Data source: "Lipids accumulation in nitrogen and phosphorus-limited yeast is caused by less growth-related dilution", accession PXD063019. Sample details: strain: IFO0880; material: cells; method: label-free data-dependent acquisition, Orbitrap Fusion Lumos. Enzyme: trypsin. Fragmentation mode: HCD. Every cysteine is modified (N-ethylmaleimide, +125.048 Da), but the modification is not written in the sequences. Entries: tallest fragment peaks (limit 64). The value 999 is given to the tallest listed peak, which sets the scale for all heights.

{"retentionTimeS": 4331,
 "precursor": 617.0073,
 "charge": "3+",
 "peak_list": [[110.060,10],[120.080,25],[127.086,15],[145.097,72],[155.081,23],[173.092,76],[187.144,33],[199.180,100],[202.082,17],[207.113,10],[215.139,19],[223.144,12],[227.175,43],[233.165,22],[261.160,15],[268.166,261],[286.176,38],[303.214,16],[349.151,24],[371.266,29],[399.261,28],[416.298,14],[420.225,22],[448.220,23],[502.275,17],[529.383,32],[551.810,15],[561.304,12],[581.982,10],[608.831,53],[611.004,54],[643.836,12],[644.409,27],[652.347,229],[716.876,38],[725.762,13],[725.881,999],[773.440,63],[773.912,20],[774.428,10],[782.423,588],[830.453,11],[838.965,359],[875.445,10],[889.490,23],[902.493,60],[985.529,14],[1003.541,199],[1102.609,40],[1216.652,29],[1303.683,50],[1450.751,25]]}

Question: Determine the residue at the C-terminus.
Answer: Lysine (K).

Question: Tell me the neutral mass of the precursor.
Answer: 1848.000 Da; that is (m/z − 1.00728) times 3.

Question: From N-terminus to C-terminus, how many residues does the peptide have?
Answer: The peptide has 16 residues.

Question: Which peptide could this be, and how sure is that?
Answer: ATLIFSNVTEEDILRK
P(correct): 99%

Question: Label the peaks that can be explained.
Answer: y12(2+) at 725.88; y13(2+) at 782.42; y14(2+) at 838.97; b3-18 at 268.17; y11(2+) at 652.35; y8 at 1003.54; internal LI-28 at 199.18; b2 at 173.09; a2 at 145.10; y7 at 902.49; precursor-18(3+) at 611.00; y10(2+) at 608.83; y11 at 1303.68; internal LI at 227.18; y9 at 1102.61; y12-18(2+) at 716.88; b3 at 286.18; internal TL-28 at 187.14; y4 at 529.38; y10 at 1216.65; a4 at 371.27; b4 at 399.26; y5 at 644.41; imm. F at 120.08; y12 at 1450.75; internal FSN at 349.15; y15(2+) at 889.49; internal FSNV at 448.22; b2-18 at 155.08; internal IF-28 at 233.17; y13-17(2+) at 773.91; internal TL at 215.14; y8(2+) at 502.28; internal SN at 202.08; y2 at 303.21; y9(2+) at 551.81; internal IF at 261.16; y8-18 at 985.53; y3 at 416.30; y11-17(2+) at 643.84; y14-17(2+) at 830.45

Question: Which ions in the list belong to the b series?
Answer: b2, b3 and b4.

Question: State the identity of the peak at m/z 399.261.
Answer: Ion b4 is the peak at m/z 399.261: the first 4 residues (ATLI), charge 1+.

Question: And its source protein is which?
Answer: cytochrome-b5 reductase (FGENESH: predicted gene_7.5, A0A0K3CDE6, Rhodotorula toruloides), residues 252 to 267.

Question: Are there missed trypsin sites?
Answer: Cleavage was missed after R15, for a total of 1.